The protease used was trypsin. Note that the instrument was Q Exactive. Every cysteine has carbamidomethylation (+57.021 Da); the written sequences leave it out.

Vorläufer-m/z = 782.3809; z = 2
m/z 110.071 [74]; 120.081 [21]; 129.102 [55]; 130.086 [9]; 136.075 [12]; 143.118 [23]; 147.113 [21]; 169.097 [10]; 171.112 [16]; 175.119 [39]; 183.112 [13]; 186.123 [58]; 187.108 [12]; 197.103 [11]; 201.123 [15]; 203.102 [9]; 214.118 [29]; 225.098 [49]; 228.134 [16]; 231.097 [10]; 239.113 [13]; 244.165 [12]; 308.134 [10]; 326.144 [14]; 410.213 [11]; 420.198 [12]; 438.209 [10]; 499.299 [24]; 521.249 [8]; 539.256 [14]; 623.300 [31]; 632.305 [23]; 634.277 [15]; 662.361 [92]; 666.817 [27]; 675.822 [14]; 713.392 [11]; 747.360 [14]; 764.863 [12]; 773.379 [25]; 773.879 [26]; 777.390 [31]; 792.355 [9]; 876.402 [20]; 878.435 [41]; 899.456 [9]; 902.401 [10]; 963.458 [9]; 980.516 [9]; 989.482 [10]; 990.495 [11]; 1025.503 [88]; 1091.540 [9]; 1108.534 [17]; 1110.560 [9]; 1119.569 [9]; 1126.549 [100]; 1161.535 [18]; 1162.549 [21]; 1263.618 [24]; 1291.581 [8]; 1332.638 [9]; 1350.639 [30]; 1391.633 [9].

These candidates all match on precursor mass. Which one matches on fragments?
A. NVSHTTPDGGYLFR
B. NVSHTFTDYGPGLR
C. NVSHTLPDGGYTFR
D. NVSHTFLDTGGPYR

B (NVSHTFTDYGPGLR). Count of matched b and y ions: 10 for A, 15 for B, 10 for C and 11 for D.

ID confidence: 0.99
What each peak is: y10 at 1126.549; y6 at 662.361; y9 at 1025.503; Imm-H at 110.071; a2 at 186.123; internal SH at 225.098; y8 at 878.435; y1 at 175.119; y7 at 777.390; y11-H2O++ at 623.300; y12 at 1350.639; b2 at 214.118; y12-H2O++ at 666.817; precursor-H2O++ iso1 at 773.879; precursor-H2O++ at 773.379; y5 at 499.299; y11 at 1263.618; internal GL-CO at 143.118; y11++ at 632.305; Imm-F at 120.081; y10-H2O at 1108.534; internal GL at 171.112; internal SHT at 326.144; y12++ at 675.822; b5 at 539.256; internal HT at 239.113; Imm-Y at 136.075; internal VS at 187.108; b4-H2O at 420.198; a4 at 410.213; internal SH-CO at 197.103; internal VS-H2O at 169.097; b4 at 438.209; b8 at 902.401; internal SHT-H2O at 308.134; y12-H2O at 1332.638; b5-H2O at 521.249